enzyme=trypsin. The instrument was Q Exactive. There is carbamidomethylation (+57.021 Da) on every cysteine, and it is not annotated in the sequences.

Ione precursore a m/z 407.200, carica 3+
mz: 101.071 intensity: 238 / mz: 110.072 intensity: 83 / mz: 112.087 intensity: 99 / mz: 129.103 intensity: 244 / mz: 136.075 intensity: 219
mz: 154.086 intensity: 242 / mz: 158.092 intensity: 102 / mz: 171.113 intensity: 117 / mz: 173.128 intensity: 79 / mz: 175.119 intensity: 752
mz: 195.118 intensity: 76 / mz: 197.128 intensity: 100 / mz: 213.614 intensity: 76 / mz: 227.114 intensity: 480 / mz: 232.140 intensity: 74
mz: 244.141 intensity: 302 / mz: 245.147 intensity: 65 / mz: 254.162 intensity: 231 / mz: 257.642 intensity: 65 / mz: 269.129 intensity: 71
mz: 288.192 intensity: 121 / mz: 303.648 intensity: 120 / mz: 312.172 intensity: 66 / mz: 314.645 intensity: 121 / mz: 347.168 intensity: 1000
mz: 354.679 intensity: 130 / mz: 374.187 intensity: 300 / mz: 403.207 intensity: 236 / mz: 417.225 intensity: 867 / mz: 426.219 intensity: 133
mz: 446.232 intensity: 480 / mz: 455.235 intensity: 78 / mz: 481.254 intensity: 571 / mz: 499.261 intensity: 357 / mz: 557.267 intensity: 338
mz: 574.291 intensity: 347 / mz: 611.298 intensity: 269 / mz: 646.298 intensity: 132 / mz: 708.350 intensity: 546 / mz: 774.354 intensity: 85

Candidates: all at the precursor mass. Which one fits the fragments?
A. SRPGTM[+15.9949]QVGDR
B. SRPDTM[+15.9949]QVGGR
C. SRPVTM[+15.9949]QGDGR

Answer A: SRPGTM[+15.9949]QVGDR.

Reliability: 99%
Fragment matches: {"101.071": "imm Q", "112.087": "imm R-17", "158.092": "y1-17", "175.119": "y1", "227.114": "b2-17", "244.141": "b2", "254.162": "internal-RP", "314.645": "b6-18^2", "347.168": "y3", "446.232": "y4", "481.254": "b5-18", "499.261": "b5", "557.267": "y5-17", "574.291": "y5", "646.298": "b6", "774.354": "b7"}